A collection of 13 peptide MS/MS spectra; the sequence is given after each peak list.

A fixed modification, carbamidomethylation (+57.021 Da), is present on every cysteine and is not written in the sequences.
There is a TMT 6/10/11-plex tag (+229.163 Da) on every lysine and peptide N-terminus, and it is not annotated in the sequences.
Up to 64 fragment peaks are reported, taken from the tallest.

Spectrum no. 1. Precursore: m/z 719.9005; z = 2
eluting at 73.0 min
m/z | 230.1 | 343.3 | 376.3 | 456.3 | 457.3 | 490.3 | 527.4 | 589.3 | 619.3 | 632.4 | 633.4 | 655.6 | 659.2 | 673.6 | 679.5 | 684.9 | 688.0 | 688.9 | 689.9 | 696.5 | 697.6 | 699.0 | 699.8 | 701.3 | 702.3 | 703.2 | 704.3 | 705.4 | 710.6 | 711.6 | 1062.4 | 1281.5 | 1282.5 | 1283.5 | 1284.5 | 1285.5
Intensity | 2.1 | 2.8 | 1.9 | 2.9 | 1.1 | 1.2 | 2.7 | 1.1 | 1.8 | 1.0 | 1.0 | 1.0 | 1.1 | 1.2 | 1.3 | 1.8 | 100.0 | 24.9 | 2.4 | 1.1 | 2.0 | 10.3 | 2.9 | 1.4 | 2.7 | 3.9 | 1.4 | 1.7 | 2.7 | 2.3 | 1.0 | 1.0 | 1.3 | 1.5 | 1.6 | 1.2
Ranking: {"M(ox)LQAMGWK": "85%"}
Precursor error: -0.9 ppm
Share of listed intensity explained: 0%
Identified fragments: no ion series assigned

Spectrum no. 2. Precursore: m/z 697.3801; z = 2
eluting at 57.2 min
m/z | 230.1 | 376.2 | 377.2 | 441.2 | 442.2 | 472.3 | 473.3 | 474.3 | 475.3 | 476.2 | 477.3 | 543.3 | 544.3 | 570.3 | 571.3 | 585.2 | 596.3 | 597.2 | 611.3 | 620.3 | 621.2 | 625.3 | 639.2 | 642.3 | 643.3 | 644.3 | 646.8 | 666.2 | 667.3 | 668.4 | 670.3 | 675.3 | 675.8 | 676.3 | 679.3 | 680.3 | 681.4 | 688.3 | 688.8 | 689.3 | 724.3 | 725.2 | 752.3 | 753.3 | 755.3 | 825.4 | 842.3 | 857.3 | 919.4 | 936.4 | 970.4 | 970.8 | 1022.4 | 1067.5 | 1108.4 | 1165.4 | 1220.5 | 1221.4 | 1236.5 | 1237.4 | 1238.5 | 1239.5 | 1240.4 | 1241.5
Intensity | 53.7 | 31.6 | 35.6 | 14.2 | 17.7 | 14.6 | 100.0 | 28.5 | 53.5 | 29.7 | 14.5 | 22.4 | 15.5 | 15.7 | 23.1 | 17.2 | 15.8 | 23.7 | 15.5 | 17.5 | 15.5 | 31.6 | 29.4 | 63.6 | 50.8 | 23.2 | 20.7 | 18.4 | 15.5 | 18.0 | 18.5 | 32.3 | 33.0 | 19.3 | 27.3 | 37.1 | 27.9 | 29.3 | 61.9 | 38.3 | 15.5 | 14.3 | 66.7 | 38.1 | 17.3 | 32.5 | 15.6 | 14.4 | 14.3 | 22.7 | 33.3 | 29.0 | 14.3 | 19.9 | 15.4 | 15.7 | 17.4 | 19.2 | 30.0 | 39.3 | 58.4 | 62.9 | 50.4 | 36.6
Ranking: {"GHNTLPSPWR": "90%"}
Precursor error: -0.6 ppm
Share of listed intensity explained: 18%
Species: Homo sapiens
Identified fragments:
752.3	b5
642.3	y5
753.3	b5 isotope
970.4	y8
639.2	b4
688.3	precursor-H2O++
936.4	b7
755.3	y6
611.3	a4
919.4	b7-NH3
441.2	y3-NH3

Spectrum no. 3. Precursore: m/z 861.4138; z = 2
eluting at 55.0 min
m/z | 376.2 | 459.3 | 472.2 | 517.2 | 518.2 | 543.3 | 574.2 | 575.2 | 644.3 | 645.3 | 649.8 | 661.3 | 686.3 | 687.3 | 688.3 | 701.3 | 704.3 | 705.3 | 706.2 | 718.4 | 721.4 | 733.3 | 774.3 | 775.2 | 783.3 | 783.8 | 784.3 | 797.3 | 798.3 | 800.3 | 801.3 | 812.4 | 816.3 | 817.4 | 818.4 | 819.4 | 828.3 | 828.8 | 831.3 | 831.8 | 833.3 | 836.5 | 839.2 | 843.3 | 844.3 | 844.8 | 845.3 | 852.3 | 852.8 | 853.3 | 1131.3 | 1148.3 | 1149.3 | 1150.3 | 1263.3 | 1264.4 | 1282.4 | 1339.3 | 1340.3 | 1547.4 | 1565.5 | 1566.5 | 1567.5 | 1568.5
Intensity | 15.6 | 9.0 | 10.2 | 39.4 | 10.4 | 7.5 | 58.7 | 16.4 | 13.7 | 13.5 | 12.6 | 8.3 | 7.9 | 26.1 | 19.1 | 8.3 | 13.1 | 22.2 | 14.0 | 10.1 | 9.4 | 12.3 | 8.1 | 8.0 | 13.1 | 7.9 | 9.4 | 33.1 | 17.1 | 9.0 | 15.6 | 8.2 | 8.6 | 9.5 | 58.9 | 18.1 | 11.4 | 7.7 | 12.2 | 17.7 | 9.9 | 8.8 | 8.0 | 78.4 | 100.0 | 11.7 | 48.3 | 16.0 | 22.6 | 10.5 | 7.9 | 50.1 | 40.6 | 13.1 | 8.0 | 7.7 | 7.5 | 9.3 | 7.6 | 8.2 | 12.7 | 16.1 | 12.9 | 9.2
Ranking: {"TQDNSCSFGLHAR": "98%"}
Precursor error: -1.4 ppm
Share of listed intensity explained: 19%
Species: Homo sapiens
Identified fragments:
574.2	b3
1148.3	y10
1149.3	y10 isotope
575.2	b3 isotope
852.3	precursor-H2O++
459.3	b2
1263.3	y11
1131.3	y10-NH3
1264.4	y11 isotope

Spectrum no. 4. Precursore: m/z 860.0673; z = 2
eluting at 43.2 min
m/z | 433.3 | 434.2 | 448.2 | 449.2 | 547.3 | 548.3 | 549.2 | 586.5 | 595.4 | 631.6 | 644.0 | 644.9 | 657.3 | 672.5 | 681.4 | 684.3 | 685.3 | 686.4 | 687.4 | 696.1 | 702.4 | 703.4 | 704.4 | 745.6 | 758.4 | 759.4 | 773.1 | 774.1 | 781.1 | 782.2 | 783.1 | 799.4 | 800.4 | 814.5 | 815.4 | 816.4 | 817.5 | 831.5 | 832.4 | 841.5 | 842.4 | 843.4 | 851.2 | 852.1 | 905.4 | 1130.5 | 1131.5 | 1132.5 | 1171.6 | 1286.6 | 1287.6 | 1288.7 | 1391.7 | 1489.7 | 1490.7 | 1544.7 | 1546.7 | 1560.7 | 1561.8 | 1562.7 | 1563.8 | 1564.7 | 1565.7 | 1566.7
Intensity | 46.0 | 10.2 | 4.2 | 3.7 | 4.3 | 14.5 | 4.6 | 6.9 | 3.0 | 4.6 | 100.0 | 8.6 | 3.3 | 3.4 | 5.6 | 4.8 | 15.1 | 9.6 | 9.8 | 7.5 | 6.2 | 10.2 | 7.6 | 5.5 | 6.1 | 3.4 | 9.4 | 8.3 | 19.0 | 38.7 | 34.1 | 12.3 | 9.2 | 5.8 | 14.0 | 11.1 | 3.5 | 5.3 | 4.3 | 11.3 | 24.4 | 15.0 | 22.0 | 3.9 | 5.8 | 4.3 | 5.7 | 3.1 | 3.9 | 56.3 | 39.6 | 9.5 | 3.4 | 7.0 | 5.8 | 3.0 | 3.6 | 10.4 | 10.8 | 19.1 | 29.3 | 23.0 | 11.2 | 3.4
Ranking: {"VQKKDGK": "98%"}
Precursor error: -1.5 ppm
Share of listed intensity explained: 39%
Identified fragments:
644.0	b5++
1286.6	b5
433.3	y2
1287.6	b5 isotope
851.2	precursor-H2O++
548.3	y3
434.2	y2 isotope
696.1	y6++
814.5	b3
905.4	y4
549.2	y3 isotope
1171.6	b4

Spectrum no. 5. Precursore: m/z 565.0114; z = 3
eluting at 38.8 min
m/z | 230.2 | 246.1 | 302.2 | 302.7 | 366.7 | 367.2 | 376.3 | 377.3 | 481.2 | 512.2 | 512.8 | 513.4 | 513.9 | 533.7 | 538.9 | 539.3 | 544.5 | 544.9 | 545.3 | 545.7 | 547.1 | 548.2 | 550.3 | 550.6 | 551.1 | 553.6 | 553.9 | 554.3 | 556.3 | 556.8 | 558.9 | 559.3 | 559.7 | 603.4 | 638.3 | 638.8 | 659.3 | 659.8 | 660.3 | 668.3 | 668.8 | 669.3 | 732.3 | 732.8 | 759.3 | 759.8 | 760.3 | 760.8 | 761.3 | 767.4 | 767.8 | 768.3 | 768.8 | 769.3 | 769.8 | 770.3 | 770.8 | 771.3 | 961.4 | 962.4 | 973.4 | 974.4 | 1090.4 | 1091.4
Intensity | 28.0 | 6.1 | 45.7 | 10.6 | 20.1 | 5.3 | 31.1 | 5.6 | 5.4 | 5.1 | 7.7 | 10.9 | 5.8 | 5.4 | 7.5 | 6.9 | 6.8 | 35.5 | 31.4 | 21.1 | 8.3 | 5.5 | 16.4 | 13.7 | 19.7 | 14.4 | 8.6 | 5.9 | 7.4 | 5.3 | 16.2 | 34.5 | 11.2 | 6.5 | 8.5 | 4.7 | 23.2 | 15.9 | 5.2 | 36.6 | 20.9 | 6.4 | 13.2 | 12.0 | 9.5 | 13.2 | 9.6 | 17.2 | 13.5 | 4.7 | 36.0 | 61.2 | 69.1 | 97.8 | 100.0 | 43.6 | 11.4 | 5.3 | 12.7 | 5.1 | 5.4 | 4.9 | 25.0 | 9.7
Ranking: {"GKSTEEARK": "90%"}
Precursor error: -0.9 ppm
Share of listed intensity explained: 19%
Identified fragments:
302.2	y3++
559.3	precursor-H2O+++
376.3	y1
659.3	b8++
545.7	b6++
366.7	y4++ or b3++
732.3	y4
961.4	b5
603.4	y3
377.3	y1 isotope
481.2	b5++
962.4	b5 isotope

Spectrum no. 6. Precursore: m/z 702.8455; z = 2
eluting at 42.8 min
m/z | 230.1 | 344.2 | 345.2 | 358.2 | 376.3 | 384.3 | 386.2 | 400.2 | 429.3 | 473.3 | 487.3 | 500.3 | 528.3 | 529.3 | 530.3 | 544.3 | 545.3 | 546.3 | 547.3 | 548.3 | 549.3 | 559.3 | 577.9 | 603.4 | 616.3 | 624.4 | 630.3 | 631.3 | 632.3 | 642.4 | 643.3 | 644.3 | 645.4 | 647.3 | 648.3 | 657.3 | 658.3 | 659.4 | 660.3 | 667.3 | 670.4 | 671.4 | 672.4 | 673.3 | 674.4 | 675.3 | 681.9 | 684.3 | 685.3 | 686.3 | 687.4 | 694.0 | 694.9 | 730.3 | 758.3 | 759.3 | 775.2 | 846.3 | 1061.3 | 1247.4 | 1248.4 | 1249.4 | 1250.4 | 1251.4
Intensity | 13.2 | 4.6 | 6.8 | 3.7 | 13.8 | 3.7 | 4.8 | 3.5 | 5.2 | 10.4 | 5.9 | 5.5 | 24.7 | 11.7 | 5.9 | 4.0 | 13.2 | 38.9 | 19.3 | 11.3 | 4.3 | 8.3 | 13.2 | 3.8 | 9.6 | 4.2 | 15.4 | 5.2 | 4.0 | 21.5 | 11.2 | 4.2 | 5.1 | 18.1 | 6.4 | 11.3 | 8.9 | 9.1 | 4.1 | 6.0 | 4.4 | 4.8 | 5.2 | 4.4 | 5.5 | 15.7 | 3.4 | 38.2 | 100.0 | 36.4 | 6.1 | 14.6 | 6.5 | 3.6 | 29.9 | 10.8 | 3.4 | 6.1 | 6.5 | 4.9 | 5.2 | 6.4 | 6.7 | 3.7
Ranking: {"NSQAQPSQCR": "90%"}
Precursor error: -1.0 ppm
Share of listed intensity explained: 19%
Identified fragments:
758.3	b5
647.3	y5
630.3	b4
694.0	precursor-H2O++
759.3	b5 isotope
559.3	b3
1061.3	y9
648.3	y5 isotope
846.3	y7
631.3	b4 isotope
344.2	b1
730.3	a5
775.2	y6

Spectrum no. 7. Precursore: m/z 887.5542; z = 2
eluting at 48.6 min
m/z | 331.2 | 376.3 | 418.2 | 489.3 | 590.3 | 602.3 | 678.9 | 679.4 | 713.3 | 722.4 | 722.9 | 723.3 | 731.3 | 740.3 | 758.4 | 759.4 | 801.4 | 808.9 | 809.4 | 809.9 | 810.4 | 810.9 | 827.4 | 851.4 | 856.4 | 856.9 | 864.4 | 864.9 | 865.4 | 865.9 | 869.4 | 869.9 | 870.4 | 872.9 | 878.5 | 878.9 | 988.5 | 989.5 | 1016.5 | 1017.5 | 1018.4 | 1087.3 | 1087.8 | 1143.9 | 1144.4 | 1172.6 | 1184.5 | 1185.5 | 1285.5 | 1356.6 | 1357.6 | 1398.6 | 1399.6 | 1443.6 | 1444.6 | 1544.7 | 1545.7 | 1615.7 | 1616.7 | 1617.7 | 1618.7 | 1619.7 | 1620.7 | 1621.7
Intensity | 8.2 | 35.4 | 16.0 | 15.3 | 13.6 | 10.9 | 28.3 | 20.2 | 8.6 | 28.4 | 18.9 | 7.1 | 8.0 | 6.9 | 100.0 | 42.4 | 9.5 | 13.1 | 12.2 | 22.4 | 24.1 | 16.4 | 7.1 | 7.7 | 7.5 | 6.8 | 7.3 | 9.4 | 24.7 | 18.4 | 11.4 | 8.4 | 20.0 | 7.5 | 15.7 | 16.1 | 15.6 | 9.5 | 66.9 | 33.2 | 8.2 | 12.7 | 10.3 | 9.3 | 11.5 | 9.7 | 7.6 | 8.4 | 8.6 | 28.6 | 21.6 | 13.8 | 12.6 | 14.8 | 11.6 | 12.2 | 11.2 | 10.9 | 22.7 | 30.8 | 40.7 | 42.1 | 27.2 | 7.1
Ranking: {"TSPSGKPATLK": "99%"}
Precursor error: -1.7 ppm
Share of listed intensity explained: 48%
Species: Homo sapiens
Identified fragments:
758.4	y5
1016.5	b6
759.4	y5 isotope
376.3	y1
1017.5	b6 isotope
1356.6	y9
722.4	y10++
678.9	y9++
1357.6	y9 isotope
418.2	b2
878.5	precursor-H2O++
489.3	y2
1443.6	y10
1398.6	b10
590.3	y3
1399.6	b10 isotope
1444.6	y10 isotope
602.3	b4
1172.6	y7
1285.5	b9
331.2	b1
1184.5	b8
740.3	y5-H2O

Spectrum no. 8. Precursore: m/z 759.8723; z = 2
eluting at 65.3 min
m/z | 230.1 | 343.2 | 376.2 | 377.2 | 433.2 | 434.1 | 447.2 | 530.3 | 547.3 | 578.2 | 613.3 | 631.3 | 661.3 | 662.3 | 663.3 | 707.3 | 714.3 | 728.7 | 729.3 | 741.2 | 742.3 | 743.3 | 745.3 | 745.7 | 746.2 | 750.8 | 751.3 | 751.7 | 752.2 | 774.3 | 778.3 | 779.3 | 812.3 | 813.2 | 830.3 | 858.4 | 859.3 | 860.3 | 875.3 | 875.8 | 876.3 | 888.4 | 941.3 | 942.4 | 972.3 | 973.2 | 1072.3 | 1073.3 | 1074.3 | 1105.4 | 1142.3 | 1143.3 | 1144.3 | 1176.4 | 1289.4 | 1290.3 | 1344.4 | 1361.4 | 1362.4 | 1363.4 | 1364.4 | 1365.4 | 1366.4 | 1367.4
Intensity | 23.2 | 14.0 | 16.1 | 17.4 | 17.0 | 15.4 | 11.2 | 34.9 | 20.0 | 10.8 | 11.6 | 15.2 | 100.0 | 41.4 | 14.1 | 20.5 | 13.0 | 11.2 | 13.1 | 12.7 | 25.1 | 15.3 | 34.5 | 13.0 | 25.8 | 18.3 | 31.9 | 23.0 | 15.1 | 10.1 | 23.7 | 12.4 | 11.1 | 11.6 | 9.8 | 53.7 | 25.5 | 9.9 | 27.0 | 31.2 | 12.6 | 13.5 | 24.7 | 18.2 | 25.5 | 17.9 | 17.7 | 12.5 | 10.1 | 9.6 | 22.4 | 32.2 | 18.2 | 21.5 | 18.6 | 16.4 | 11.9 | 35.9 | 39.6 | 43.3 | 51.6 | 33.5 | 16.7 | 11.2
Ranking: {"FGLCAYMSQGR": "99%"}
Precursor error: -1.4 ppm
Share of listed intensity explained: 23%
Species: Homo sapiens
Identified fragments:
972.3	y8
941.3	b6
778.3	b5
1142.3	y10
707.3	b4
547.3	b3
750.8	precursor-H2O++
942.4	b6 isotope
973.2	y8 isotope
1072.3	b7
377.2	b1
434.1	b2
741.2	y6
1073.3	b7 isotope
779.3	b5 isotope
1344.4	b10
447.2	y4
812.3	y7
578.2	y5

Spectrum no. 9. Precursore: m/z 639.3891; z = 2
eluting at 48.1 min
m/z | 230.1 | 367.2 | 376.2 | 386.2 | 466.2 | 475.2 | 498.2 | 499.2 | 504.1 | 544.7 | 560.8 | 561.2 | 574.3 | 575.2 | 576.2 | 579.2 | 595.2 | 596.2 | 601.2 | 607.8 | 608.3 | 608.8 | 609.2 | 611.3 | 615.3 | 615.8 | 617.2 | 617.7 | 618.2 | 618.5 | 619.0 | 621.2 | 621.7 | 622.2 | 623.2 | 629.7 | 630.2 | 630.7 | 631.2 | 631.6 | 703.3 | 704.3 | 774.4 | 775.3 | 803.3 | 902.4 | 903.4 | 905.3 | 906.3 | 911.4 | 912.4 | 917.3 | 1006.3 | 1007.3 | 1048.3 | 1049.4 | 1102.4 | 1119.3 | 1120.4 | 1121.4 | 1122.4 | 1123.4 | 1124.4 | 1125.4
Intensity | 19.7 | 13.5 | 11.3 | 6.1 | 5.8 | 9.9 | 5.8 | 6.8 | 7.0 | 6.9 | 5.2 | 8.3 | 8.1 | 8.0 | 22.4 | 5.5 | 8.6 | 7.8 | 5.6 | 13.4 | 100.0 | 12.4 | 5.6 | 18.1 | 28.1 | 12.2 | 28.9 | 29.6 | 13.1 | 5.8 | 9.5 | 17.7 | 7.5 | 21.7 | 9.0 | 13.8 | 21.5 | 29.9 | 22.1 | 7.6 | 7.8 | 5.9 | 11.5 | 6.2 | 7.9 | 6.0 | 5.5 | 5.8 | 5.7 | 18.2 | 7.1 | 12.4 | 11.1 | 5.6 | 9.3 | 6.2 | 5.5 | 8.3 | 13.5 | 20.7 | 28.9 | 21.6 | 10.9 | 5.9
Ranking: {"HHAEVVK": "90%"}
Precursor error: -1.6 ppm
Share of listed intensity explained: 15%
Species: Homo sapiens
Identified fragments:
630.2	precursor-H2O++
911.4	y6
367.2	b1
774.4	y5
376.2	y1
475.2	y2
574.3	y3
803.3	b5
703.3	y4
912.4	y6 isotope
504.1	b2
902.4	b6

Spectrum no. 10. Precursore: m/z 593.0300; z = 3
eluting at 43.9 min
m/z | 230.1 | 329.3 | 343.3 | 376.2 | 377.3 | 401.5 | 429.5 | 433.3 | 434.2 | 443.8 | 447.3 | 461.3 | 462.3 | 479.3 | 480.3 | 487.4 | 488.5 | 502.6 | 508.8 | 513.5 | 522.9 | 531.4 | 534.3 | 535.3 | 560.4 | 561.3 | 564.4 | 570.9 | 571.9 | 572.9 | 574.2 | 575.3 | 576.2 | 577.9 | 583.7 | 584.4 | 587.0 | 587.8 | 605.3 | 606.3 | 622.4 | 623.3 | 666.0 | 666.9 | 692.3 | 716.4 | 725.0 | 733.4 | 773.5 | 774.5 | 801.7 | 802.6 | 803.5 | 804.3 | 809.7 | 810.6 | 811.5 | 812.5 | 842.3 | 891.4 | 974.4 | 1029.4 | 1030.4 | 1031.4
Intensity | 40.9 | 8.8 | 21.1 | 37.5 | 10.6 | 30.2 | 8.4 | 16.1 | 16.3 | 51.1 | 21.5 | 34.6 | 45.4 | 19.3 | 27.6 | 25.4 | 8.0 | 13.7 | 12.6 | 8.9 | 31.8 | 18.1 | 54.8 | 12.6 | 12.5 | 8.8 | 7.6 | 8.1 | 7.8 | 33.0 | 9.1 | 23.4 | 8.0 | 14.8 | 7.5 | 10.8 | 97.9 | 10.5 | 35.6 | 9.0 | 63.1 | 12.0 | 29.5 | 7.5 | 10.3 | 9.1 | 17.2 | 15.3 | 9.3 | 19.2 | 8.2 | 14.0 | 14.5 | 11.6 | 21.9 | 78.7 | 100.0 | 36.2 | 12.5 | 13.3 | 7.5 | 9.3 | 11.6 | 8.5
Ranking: {"VKAESAQASAK": "99%"}
Precursor error: -1.8 ppm
Share of listed intensity explained: 32%
Identified fragments:
622.4	b8++
534.3	y3
443.8	b4++
376.2	y1
605.3	y4
522.9	b6++
666.0	b9++
487.4	b5++
447.3	y2
725.0	y10++
733.4	y5
577.9	b7-H2O++
891.4	y7
535.3	y3 isotope
377.3	y1 isotope
606.3	y4 isotope
329.3	b1

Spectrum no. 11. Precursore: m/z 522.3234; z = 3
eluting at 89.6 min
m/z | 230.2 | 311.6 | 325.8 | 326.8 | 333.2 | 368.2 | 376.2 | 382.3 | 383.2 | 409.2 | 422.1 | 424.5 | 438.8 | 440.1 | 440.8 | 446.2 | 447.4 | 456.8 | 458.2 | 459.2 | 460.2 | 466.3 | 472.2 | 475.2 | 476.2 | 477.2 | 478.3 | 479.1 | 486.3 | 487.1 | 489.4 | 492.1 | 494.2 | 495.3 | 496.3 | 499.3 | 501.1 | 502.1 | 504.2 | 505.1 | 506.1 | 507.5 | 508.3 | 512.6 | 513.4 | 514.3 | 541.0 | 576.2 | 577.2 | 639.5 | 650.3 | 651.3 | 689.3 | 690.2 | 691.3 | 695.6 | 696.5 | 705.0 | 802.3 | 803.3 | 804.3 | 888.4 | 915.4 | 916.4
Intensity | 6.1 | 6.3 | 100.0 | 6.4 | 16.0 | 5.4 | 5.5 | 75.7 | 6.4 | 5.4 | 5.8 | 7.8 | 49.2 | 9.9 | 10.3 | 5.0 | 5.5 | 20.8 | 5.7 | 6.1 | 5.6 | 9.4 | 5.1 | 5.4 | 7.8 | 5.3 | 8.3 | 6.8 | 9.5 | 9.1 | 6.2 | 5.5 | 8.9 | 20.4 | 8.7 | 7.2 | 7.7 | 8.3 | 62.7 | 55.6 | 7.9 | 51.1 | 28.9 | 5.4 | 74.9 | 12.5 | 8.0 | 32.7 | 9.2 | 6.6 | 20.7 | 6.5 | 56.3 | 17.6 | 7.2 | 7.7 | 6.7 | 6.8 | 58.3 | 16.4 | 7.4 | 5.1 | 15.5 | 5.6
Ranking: {"AVIHLLLCQLR": "99%"}
Precursor error: -0.1 ppm
Share of listed intensity explained: 53%
Species: Homo sapiens
Identified fragments:
325.8	b4++
382.3	b5++
513.4	b3
802.3	y6
689.3	y5
438.8	b6++
576.2	y4
650.3	b4
495.3	b7++ or b3-H2O
690.2	y5 isotope
803.3	y6 isotope
915.4	y7
514.3	b3 isotope
486.3	b7-H2O++
577.2	y4 isotope
651.3	b4 isotope
458.2	y7++
916.4	y7 isotope

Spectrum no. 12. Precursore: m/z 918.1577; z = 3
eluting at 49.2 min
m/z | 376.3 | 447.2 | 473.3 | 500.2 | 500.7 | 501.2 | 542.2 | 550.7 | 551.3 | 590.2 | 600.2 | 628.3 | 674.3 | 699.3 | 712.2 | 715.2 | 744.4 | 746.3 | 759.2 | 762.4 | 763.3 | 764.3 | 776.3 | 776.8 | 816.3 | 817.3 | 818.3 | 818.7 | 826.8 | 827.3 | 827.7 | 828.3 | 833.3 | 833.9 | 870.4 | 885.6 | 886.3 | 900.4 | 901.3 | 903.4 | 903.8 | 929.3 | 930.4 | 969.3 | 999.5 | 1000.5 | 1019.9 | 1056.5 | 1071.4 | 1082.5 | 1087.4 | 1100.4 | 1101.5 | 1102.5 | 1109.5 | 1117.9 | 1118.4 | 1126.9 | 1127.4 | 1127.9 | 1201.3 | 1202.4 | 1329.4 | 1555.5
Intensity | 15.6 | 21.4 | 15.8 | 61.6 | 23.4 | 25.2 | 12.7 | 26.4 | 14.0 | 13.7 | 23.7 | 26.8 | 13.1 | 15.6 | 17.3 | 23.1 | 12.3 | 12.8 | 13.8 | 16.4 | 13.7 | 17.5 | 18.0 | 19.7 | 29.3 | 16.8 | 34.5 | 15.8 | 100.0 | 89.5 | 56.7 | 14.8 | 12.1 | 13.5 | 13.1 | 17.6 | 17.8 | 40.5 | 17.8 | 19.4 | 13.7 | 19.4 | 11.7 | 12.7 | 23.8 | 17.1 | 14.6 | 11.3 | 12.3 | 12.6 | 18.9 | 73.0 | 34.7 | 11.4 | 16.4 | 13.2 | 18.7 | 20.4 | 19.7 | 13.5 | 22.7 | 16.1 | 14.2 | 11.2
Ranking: {"SKPVETPPEQNGTLTSQPNNR": "99%"}
Precursor error: -1.6 ppm
Share of listed intensity explained: 50%
Species: Homo sapiens
Identified fragments:
826.8	y15++
1100.4	b6
500.2	y4
1101.5	b6 isotope
816.3	y7
628.3	y5
550.7	b6++
999.5	b5
715.2	y6
1201.3	y11
1126.9	b17++
776.8	b10++
903.4	b13-H2O++
929.3	y8
1087.4	y10
712.2	b9++
1000.5	b5 isotope
817.3	y7 isotope
1202.4	y11 isotope
1019.9	b15++
1329.4	y12
833.9	b11++
1117.9	b17-H2O++
870.4	b4
674.3	b2
969.3	b14++
1082.5	b6-H2O
930.4	y8 isotope
1555.5	y14

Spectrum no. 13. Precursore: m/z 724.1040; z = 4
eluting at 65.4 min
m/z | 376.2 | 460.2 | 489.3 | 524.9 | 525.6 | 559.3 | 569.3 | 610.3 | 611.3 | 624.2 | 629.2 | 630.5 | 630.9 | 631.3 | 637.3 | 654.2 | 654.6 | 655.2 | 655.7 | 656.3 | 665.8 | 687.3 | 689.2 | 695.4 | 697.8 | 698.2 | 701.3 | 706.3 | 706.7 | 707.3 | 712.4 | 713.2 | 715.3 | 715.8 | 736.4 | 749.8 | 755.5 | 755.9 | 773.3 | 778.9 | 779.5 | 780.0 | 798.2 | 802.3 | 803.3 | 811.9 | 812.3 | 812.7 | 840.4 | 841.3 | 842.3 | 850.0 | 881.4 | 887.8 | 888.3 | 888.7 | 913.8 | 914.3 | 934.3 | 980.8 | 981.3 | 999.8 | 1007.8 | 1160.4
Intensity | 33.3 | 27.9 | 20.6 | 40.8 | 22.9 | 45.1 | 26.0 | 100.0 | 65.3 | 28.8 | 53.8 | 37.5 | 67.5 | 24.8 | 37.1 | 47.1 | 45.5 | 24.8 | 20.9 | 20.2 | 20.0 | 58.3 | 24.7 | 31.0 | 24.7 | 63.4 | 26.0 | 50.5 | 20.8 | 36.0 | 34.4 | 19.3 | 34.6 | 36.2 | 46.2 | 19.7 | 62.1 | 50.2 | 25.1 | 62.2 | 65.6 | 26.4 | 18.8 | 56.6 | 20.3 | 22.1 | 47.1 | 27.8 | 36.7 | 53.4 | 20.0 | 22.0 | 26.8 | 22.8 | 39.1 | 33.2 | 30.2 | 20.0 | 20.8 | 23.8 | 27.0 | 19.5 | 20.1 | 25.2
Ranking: {"FHDKRDAEDAMDAMDGAVLDGR": "98%"}
Precursor error: -1.1 ppm
Share of listed intensity explained: 20%
Species: Homo sapiens
Identified fragments:
698.2	b14+++
687.3	y7
802.3	y8
629.2	b3
812.3	b18+++
559.3	y5
460.2	y4
980.8	b13++
887.8	b11++
850.0	b19+++
803.3	y8 isotope

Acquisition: The study covers Homo sapiens and Bos taurus. The study maps C-terminal cyclic imide post-translational modifications in proteins and tests whether the E3 ligase adaptor cereblon recognises them as degrons. Proteomes of tissues (red blood cells, bovine lens) and human cell lines were profiled by TMT-labelled quantitative proteomics to see how cereblon regulates these modifications globally. Experimental condition: strain: MM.1S; material: cells. The digesting enzyme was trypsin. The instrument was Orbitrap Fusion Lumos, and the fragmentation method was CID. Fragments were measured at unit resolution, so match them within 0.5 m/z.